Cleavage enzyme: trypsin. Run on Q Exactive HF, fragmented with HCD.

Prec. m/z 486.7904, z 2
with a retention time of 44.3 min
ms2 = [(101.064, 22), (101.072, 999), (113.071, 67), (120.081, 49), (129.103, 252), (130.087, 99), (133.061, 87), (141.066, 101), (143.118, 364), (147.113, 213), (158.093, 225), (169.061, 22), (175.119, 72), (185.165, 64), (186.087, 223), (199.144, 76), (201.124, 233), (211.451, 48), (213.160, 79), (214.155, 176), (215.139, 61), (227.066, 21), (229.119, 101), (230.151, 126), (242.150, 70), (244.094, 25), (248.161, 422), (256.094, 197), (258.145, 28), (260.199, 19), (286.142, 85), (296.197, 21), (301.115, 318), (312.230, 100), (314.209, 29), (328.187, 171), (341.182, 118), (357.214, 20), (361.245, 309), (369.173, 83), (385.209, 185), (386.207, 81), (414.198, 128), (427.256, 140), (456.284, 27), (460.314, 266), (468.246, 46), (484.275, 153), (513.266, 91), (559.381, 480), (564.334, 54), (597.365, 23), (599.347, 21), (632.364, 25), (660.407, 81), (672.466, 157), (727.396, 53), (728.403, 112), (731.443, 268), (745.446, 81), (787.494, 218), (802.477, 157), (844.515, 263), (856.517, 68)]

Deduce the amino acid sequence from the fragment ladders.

At charge 2+, a precursor m/z of 486.7904 gives a neutral mass of 971.566 Da.

Series: y; read from: C-terminus; start: water plus a proton (19.018):
y1 147.113: +128.095 = K
y2 248.161: +101.048 = T
y3 361.245: +113.084 = L/I
y4 460.314: +99.069 = V
y5 559.381: +99.067 = V
y6 672.466: +113.085 = L/I
y7 787.494: +115.028 = D
y8 844.515: +57.021 = G
Going from the last y ion to the whole peptide (MH+): 128.06 = A with the terminal +57.02

b ions read from the N-terminal end; the starting point is a proton (1.007):
b2 186.087: +185.080 = tentatively A + N, or G + Q, order unknown
b3 301.115: +115.028 = D
b4 414.198: +113.083 = L/I
b5 513.266: +99.068 = V

The matching sequence is (+57.02)-AGDIVVITK, which has a calculated mass of 971.565 Da. The steps do not tell L from I, so the letters chosen there are not shown by the ladders.

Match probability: 85%
Identified fragments: {"a1+": 101.072, "y1-H2O+": 129.103, "y1-NH3+": 130.087, "y1+": 147.113, "a2+": 158.093, "IV-CO internal": 185.165, "b2+": 186.087, "VV internal": 199.144, "DI-CO internal": 201.124, "IV internal": 213.160, "IT internal": 215.139, "DI internal": 229.119, "y2-H2O+": 230.151, "y2+": 248.161, "GDI internal": 286.142, "VIT-H2O internal": 296.197, "b3+": 301.115, "IVV internal": 312.230, "VIT internal": 314.209, "DIV internal": 328.187, "y3+": 361.245, "GDIV internal": 385.209, "b4+": 414.198, "DIVV internal": 427.256, "y4+": 460.314, "b5+": 513.266, "y5+": 559.381, "y6+": 672.466, "y7+": 787.494, "y8+": 844.515}